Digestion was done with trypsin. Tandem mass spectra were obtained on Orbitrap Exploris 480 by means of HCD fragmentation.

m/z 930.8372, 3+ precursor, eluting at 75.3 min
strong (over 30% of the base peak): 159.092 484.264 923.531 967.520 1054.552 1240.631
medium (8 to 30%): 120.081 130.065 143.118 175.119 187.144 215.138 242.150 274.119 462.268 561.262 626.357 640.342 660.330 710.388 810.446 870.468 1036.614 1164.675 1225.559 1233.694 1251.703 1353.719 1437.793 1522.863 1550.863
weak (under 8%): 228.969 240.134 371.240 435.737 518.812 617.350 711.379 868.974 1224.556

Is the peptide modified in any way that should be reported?
No.

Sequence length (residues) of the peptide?
Residue count: 25.

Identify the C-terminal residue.
The residue is arginine (R).

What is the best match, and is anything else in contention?
TLRPGDAVILQSWIWSPPIVGEAER
Certainty: 0.99

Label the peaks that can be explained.
159.09 = imm W, 175.12 = y(1), 187.14 = a(2), 215.14 = b(2), 242.15 = int LQ, 274.12 = int SW, 371.24 = b(3), 435.74 = y(8)^2, 462.27 = b(9)^2, 484.26 = y(9)^2, 518.81 = b(10)^2, 561.26 = y(5), 617.35 = b(12)-H2O^2, 626.36 = b(12)^2, 640.34 = b(6), 660.33 = y(6), 710.39 = b(13)-H2O^2, 711.38 = b(7), 810.45 = b(8), 868.97 = b(15)^2, 870.47 = y(8), 923.53 = b(9), 967.52 = y(9), 1036.61 = b(10), 1054.55 = y(10), 1164.68 = b(11), 1233.69 = b(12)-H2O, 1240.63 = y(11), 1251.70 = b(12), 1353.72 = y(12), 1437.79 = b(13), 1522.86 = a(14), 1550.86 = b(14)

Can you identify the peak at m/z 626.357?
Peak m/z 626.357 -> b(12)^2: the first 12 residues (TLRPGDAVILQS), charge 2+.